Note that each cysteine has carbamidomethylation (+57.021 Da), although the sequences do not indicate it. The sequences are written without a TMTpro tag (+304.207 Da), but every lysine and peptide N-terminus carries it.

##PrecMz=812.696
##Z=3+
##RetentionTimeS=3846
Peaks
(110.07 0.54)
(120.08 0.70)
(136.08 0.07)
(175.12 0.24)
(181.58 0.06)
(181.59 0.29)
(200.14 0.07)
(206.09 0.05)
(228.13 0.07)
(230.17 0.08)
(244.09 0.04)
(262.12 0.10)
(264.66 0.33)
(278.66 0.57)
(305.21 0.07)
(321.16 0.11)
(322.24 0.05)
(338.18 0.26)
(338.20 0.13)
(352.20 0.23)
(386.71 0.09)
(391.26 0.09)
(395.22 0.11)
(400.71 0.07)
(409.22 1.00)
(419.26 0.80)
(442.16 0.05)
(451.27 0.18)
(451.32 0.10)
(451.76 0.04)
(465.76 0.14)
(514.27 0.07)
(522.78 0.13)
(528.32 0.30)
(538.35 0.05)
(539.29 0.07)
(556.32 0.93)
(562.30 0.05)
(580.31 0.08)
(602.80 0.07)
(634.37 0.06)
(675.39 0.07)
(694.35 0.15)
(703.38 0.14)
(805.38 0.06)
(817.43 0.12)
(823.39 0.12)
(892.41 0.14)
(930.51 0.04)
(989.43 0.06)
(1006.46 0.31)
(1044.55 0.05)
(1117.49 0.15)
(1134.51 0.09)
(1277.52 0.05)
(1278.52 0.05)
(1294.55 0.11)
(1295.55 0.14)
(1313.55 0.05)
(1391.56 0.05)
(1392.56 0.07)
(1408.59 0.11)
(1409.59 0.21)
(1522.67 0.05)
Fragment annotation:
y1 +R 175.12
y2 +Y 338.18
y3 +I 451.27
y4 +E 580.31
y5 +N 694.35
y6 +E 823.39
b1 +N 419.26
b2 +H 556.32
b2(2+) 278.66
b3 +F 703.38
b3(2+) 352.20
b4 +N 817.43
b4(2+) 409.22
b5 +L 930.51
b5(2+) 465.76
b6 +N 1044.55
b6(2+) 522.78
b7(2+) +C 602.80
y2-NH3 321.16
y4-H2O 562.30
y6-H2O 805.38
y7-H3PO4 892.41
y8-H3PO4 1006.46
y9-H3PO4 1134.51
y10-H3PO4 1294.55
y11-H3PO4 1408.59
b2-NH3 539.29
b4-NH3(2+) 400.71
b6-NH3(2+) 514.27
a1 391.26
a2 528.32
a3 675.39
int(NL-CO) 200.14
int(NL) 228.13
int(EN) 244.09
int(FN) 262.12
Imm-H 110.07
Imm-F 120.08
Imm-Y 136.08
intact tag 305.21
y10-H3PO4+i 1295.55
Interpretation: NHFNLNCQNS[Phospho]ENEIYR [high]
PTMs: phosphorylation on S10
Elemental formula: C93[13C]7H152N29[15N]2O36PS
Monoisotopic mass: 2435.0650 Da
Bond coverage: 13 of 15
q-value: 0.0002
Stretches of unproven order: Q8-S10

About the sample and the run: The sample derives from Plasmodium falciparum 3D7. Sample details: strain: 3D7; material: schizonts; treatment: compound 2 for 2 h then washout for 15 min; extract: phosphopeptides (SMOAC TiO2 and Fe-NTA), high pH reversed-phase fraction; tmt mix: PKG-GFP control, pkg T695A and pkg T695E lines (rapamycin treated), 3 biological x 2 technical replicates; fraction: 4. Proteins were digested with trypsin. Instrument: Orbitrap Eclipse, HCD.